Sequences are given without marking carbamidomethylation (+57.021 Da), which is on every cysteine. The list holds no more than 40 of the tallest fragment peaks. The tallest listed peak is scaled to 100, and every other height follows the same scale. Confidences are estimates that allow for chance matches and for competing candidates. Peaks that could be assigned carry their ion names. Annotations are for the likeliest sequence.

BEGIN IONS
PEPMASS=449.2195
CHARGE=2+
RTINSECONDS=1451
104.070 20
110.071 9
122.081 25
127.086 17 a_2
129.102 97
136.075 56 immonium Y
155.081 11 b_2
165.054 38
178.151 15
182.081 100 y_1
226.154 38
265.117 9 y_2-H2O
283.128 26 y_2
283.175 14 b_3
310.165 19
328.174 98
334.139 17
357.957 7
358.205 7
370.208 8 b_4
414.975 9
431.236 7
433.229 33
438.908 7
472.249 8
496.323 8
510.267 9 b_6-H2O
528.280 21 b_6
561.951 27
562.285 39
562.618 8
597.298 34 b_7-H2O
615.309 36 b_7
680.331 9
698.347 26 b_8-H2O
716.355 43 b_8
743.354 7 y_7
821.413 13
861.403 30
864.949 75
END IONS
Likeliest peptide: GPKSTGSTY (99%)
Elemental formula: C38H60N10O15
Calculated mass: 896.4240 Da
Matched intensity: 39%
Precursor neutral mass: 896.424 Da

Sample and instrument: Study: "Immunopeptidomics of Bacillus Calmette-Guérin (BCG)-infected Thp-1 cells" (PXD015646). The sample: organism: Homo sapiens infected with Mycobacterium bovis BCG; strain: THP-1; material: macrophage-like cells (PMA-differentiated); treatment: infection with BCG-GFP; extract: HLA class I-bound peptides (W6/32 immunoprecipitation); fraction: pooled odd HPLC fractions. The peptides were analyzed without enzymatic digestion. For these measurements the instrument was Orbitrap Fusion Lumos.